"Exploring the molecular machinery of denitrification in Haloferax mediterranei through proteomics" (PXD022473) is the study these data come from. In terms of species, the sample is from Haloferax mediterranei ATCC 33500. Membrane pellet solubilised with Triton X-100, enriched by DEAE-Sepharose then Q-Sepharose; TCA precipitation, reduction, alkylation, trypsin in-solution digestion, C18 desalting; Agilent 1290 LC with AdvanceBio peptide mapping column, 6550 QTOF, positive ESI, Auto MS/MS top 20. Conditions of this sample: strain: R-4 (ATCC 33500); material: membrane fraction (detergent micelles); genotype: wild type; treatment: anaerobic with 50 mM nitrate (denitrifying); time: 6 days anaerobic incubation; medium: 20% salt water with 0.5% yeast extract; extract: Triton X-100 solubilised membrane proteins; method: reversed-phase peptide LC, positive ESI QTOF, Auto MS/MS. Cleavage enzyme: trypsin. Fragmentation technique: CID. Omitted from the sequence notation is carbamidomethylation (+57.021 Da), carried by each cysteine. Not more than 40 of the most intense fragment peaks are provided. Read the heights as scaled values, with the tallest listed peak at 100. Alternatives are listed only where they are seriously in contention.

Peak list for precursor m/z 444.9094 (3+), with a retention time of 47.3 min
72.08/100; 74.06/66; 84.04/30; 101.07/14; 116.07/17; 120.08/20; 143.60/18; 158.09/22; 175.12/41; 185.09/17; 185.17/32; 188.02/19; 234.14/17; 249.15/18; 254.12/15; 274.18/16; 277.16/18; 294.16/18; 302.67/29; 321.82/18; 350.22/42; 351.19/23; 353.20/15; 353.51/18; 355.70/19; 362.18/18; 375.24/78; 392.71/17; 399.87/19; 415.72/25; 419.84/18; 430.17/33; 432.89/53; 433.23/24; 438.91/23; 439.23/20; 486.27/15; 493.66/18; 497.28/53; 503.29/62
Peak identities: 72.08 = imm(V); 74.06 = imm(T); 120.08 = imm(F); 158.09 = y1-NH3; 175.12 = y1; 185.17 = a2; 249.15 = b4 2+; 274.18 = y2; 294.16 = y5-NH3 2+; 302.67 = y5 2+; 350.22 = b3; 353.20 = y6 2+; 375.24 = y3; 415.72 = b7 2+; 438.91 = prec-H2O 3+; 439.23 = prec-NH3 3+; 486.27 = y4-NH3; 497.28 = b4; 503.29 = y4
Possible sequences:
1. VIHFMTTQTVR - 0.99
Elemental formula: C59H97N17O16S | Theoretical neutral mass: 1331.7020 Da | Precursor error: +3.3 ppm | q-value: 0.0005 | Neutral mass: 1331.706 Da | Stretches of unproven order: V1-H3